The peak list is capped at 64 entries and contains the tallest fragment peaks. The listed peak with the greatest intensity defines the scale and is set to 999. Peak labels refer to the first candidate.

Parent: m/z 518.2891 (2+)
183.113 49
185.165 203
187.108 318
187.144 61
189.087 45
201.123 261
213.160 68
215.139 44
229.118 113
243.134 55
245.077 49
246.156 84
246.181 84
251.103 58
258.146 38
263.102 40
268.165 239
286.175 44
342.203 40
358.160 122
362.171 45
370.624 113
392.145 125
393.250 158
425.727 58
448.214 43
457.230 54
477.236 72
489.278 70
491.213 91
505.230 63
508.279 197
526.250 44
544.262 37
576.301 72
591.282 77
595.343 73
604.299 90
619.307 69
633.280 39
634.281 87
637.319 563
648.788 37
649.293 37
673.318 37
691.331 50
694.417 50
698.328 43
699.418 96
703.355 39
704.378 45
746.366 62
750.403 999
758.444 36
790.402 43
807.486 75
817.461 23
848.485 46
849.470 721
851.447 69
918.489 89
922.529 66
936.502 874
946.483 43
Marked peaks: int VI-CO 185.165, b_2 187.108, int VI 213.160, int IQ[Deamidated]-CO 215.139, int IQ[Deamidated] 243.134, int Q[Deamidated]D 245.077, y_2 246.181, int DF 263.102, b_3-H2O 268.165, b_3 286.175, int VIQ[Deamidated] 342.203, int IQ[Deamidated]D 358.160, int DFV 362.171, int Q[Deamidated]DF 392.145, y_3 393.250, int VIQ[Deamidated]D 457.230, int Q[Deamidated]DFV 491.213, int IQ[Deamidated]DF 505.230, y_4 508.279, y_5-H2O 619.307, y_5 637.319, y_6 750.403, b_7 790.402, y_7 849.470, y_8-H2O 918.489, y_8 936.502
Top hit: VSVIQ[Deamidated]DFVK, 99%
Mods: deamidation on Q5
Formula: C48H78N10O15
Theoretical neutral mass: 1034.5648 Da
Share of listed intensity explained: 69%
Backbone bonds with an ion: 7 of 8
Protein: CGG triplet repeat-binding protein 1 (CGGBP1, Q9UFW8)
Position in protein: 101-109
Organism: Homo sapiens
Measured neutral mass: 1034.564 Da

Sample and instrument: Sampled organism(s): Homo sapiens. The sample: run type: fraction series; material: cell lysate tryptic digest; method: 2D SCX-RP UHPLC-MS/MS, long gradients; fraction: SCX 10 mM salt step. Digestion was done with trypsin. The fragmentation method was HCD.